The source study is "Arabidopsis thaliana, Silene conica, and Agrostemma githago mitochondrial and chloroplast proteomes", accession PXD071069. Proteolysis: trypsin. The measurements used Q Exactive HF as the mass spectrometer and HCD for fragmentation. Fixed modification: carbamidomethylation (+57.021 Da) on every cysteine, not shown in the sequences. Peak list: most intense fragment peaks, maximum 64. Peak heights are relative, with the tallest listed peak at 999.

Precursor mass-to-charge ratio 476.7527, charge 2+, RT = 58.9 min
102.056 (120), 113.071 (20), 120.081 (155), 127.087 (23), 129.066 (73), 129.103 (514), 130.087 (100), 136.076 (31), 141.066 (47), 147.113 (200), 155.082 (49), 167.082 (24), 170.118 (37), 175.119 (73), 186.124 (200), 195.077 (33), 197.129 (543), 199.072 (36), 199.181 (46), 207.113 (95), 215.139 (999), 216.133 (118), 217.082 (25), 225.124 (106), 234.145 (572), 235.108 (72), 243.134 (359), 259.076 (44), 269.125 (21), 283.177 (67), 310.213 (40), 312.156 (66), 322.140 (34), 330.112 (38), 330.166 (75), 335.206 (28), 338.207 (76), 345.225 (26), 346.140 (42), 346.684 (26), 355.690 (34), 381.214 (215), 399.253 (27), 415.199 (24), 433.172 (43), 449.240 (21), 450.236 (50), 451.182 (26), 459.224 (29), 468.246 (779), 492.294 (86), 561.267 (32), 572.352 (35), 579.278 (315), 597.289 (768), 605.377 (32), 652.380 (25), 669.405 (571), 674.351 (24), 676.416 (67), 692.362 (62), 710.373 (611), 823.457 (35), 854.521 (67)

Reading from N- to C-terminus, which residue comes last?
K, lysine.

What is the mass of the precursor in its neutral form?
Neutral mass: 951.491 Da; formula: (m/z − 1.00728) × 2.

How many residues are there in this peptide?
It contains 8 residues.

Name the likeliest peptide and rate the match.
ELLESFSK (confidence 0.99)

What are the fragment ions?
102.056 (a1), 120.081 (immonium F), 129.103 (y1-H2O), 130.087 (y1-NH3), 147.113 (y1), 199.072 (int. ES-H2O), 207.113 (int. SF-CO), 215.139 (a2), 216.133 (y2-H2O), 217.082 (int. ES), 225.124 (b2-H2O), 234.145 (y2), 235.108 (int. SF), 243.134 (b2), 312.156 (int. LES-H2O), 322.140 (int. SFS), 330.166 (int. LES), 338.207 (b3-H2O), 346.684 (y6-H2O++), 355.690 (y6++), 381.214 (y3), 450.236 (y4-H2O), 451.182 (int. ESFS), 468.246 (y4), 579.278 (y5-H2O), 597.289 (y5), 692.362 (y6-H2O), 710.373 (y6), 823.457 (y7)